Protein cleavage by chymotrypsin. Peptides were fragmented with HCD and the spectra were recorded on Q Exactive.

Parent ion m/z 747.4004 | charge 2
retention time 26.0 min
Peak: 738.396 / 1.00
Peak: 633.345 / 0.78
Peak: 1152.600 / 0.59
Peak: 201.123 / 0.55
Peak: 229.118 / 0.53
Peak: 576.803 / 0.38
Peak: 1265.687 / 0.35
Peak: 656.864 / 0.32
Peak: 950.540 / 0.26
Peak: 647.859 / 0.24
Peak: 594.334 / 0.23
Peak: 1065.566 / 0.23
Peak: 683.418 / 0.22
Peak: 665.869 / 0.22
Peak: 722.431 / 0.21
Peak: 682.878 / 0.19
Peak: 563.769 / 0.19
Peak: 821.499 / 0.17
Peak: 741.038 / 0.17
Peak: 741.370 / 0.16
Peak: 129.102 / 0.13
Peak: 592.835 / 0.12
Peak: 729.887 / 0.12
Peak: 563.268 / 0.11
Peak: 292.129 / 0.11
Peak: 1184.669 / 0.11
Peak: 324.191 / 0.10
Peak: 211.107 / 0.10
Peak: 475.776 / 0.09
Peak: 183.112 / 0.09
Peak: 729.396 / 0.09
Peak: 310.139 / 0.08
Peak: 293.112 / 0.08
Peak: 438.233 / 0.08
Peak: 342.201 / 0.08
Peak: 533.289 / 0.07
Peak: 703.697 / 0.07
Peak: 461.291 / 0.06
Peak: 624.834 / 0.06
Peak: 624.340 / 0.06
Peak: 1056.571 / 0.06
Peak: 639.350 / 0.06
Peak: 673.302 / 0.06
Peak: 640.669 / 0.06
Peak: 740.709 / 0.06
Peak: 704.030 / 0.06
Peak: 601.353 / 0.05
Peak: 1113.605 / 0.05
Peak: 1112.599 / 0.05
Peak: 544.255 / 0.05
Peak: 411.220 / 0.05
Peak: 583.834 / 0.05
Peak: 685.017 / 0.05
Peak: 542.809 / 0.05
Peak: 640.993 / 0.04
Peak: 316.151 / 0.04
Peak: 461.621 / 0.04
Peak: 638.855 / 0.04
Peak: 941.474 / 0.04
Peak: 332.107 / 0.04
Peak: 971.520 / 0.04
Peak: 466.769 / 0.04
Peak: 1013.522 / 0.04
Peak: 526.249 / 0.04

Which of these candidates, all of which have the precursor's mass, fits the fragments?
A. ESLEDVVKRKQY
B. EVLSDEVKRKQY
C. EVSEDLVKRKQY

EVLSDEVKRKQY, option B. Tally of matched b and y ions: 11 for A, 22 for B and 15 for C.

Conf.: 0.99
Peak identities: a2 (201.123) | b2-H2O (211.107) | b2 (229.118) | y2-H2O (292.129) | y2-NH3 (293.112) | y2 (310.139) | int LSD (316.151) | b3-H2O (324.191) | int SDE (332.107) | b3 (342.201) | b4-H2O (411.220) | y3 (438.233) | y7-H2O++ (466.769) | y7++ (475.776) | b5-H2O (526.249) | y8++ (533.289) | b5 (544.255) | y9++ (576.803) | b10-H2O++ (583.834) | b10++ (592.835) | y4 (594.334) | y10-H2O++ (624.340) | y10-NH3++ (624.834) | y10++ (633.345) | b11-H2O++ (647.859) | b11++ (656.864) | b6 (673.302) | y11++ (682.878) | y5 (722.431) | p-H2O++ (738.396) | y6 (821.499) | y7 (950.540) | b9 (1056.571) | y8 (1065.566) | y9 (1152.600) | b10 (1184.669) | y10 (1265.687)